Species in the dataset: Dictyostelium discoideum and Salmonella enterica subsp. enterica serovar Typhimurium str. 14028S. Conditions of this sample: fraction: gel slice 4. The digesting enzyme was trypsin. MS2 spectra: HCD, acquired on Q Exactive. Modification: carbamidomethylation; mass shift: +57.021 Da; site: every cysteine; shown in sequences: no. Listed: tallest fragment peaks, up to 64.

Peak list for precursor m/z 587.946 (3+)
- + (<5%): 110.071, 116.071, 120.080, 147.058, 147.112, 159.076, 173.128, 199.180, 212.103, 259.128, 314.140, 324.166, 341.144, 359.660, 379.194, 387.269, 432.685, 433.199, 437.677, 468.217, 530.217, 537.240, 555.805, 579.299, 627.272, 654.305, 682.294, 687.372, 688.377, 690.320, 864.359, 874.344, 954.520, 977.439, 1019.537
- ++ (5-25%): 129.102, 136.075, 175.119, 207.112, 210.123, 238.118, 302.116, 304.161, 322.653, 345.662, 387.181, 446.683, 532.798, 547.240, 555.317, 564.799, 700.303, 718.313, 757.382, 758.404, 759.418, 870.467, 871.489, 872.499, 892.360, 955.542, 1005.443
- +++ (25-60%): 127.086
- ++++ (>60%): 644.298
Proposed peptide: unidentified
Neutral mass: 1760.816 Da